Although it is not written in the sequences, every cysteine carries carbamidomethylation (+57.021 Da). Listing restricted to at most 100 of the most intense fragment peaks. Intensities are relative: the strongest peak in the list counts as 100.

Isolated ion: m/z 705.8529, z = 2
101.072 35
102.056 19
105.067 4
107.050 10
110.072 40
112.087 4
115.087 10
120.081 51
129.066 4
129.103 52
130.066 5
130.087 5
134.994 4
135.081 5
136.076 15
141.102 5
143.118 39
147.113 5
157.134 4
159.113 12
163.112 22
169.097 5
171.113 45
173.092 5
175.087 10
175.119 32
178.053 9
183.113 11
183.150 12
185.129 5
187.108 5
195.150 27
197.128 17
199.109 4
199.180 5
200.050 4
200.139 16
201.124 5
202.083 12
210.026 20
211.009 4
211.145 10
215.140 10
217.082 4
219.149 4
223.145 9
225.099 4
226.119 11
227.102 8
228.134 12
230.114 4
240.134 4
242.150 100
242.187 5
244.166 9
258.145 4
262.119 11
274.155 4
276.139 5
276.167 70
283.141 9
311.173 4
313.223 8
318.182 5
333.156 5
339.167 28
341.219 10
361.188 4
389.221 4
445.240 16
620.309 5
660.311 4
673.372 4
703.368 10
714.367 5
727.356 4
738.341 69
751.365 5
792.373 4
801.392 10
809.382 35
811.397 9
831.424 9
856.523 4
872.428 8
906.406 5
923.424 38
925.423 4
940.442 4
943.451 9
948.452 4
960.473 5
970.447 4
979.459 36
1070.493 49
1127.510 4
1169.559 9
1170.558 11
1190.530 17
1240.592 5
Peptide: GIAVFNAPYSN[+0.9840]TR
Probability correct: 0.98
Modifications: deamidation on N11; Precursor error: -1.9 ppm; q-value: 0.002; Precursor neutral mass: 1409.691 Da; Residues the ladder does not order: G1-I2, P8-N11
Peaks accounted for: 112.09 [imm R-NH3]; 120.08 [imm F]; 136.08 [imm Y]; 141.10 [int AP-CO]; 143.12 [a2]; 157.13 [int IA-CO]; 169.10 [int AP]; 171.11 [b2]; 175.12 [y1]; 185.13 [int IA]; 217.08 [int N[+0.9840]T]; 242.15 [b3]; 262.12 [int FN]; 276.17 [y2]; 283.14 [int NAP]; 313.22 [a4]; 318.18 [int AVF]; 333.16 [int FNA]; 341.22 [b4]; 361.19 [int VFN]; 673.37 [b7]; 738.34 [y6]; 809.38 [y7]; 923.42 [y8]; 1070.49 [y9]; 1169.56 [y10]; 1170.56 [y10 13C]; 1240.59 [y11]

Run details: Proteolysis was carried out with trypsin. Instrument = Q Exactive HF; fragmentation = HCD.